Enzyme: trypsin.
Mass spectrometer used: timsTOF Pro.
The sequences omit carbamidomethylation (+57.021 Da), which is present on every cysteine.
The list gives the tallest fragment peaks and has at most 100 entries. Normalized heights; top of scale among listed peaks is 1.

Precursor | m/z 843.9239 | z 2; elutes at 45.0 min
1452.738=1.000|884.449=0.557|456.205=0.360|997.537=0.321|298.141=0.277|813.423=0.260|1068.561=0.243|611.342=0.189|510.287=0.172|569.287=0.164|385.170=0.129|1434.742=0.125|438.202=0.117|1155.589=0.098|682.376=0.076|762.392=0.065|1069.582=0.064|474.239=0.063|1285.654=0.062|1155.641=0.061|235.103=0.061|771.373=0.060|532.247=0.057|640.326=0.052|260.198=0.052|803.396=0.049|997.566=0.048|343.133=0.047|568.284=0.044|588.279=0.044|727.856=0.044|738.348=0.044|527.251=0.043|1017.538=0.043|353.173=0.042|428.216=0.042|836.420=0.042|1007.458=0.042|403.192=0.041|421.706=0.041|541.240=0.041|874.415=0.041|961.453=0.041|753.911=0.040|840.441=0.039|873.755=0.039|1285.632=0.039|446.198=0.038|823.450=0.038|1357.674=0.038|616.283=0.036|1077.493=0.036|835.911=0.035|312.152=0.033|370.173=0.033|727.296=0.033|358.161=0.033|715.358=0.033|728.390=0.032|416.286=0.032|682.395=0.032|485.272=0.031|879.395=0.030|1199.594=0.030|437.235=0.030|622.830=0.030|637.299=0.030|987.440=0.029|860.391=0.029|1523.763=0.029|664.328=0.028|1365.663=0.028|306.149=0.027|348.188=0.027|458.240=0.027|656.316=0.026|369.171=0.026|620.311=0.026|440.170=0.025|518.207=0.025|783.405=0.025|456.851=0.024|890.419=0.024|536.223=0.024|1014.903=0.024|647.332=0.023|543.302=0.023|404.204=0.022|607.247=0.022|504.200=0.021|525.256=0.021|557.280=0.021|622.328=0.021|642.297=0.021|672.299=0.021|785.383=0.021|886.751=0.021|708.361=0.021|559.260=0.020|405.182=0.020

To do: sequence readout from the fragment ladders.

Precursor record: m/z 843.9239 | charge 2+ | neutral mass 1685.833 Da.

The y series goes from the C-terminus, and its starting value is water plus a proton (19.018):
y2 260.198: +241.180 = perhaps K + L/I (order unknown)
y4 510.287: +250.089 = perhaps S + Y (order unknown)
y5 611.342: +101.055 = T
y6 682.376: +71.034 = A
y7 813.423: +131.047 = M
y8 884.449: +71.026 = A
y9 997.537: +113.088 = L/I
y10 1068.561: +71.024 = A
y11 1155.589: +87.028 = S
y ion 1452.738: +297.149 = an open gap
y ion 1523.763: +71.025 = A
The whole peptide (MH+) lies 163.08 above the last y ion, matching Y

b series, N-terminal residue first, counted from a proton (1.007):
b ion 403.192: +402.185 = an open gap
b ion 532.247: +129.055 = E
b ion 803.396: +271.149 = an open gap
b ion 874.415: +71.019 = A

b 403.192 plus y 1452.738 differs from the neutral mass plus two protons by 168.08 = perhaps A + P (order unknown)

Combined: YA[gap 168.08]ESALAMAT[gap 250.089][gap 241.180]. These steps give only the mass of each gap. Any L could be I.

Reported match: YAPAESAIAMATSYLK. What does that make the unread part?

168.08: PA, 168.090 by calculation
250.089: SY, 250.095 by calculation
241.180: LK, 241.179 by calculation
Whole peptide: calculated 1685.833 Da, measured 1685.833.

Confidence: 99%
Peak labels:
| m/z | ion |
|---|---|
| 260.198 | y2 |
| 298.141 | int PAE |
| 385.170 | int PAES |
| 403.192 | b4 |
| 456.205 | int PAESA |
| 510.287 | y4 |
| 532.247 | b5 |
| 611.342 | y5 |
| 672.299 | b7-H2O |
| 682.376 | y6 |
| 762.392 | y15 2+ |
| 785.383 | b8-H2O |
| 803.396 | b8 |
| 813.423 | y7 |
| 874.415 | b9 |
| 884.449 | y8 |
| 997.537 | y9 |
| 1068.561 | y10 |
| 1155.589 | y11 |
| 1434.742 | y14-H2O |
| 1452.738 | y14 |
| 1523.763 | y15 |